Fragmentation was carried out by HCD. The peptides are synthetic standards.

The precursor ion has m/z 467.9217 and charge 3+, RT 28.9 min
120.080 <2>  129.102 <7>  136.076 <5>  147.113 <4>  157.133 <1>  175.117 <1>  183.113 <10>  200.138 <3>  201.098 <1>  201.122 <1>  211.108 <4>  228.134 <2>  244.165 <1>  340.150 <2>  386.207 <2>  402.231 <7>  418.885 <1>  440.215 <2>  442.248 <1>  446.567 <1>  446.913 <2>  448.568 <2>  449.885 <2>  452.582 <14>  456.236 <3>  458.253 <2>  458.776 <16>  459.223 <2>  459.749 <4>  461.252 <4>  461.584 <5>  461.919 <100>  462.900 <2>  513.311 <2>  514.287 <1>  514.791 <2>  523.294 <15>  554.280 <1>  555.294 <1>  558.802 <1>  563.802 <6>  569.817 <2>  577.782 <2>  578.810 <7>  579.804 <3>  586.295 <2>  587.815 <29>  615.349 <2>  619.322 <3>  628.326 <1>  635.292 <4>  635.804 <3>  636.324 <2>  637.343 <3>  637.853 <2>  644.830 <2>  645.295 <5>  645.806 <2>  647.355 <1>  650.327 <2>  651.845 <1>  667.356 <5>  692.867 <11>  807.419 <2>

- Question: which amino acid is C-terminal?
  K, that is, lysine.

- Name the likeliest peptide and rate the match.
  QVEELRMQLQK (high, 99%)

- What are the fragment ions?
  129.102 (y1-H2O), 147.113 (y1), 200.138 (a2), 211.108 (b2-NH3), 228.134 (b2), 340.150 (b3-NH3), 402.231 (y6 2+), 458.776 (y7 2+), 461.919 (p-H2O 3+), 514.287 (y8-H2O 2+), 514.791 (y8-H2O 2+ iso1), 523.294 (y8 2+), 555.294 (b9-H2O 2+), 578.810 (y9-H2O 2+), 587.815 (y9 2+), 619.322 (b10-H2O 2+), 628.326 (b10 2+), 647.355 (y5)

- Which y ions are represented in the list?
  y1, y5, y6, y7, y8 and y9.

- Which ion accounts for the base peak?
  m/z 461.919 is p-H2O 3+: the whole peptide after loss of water.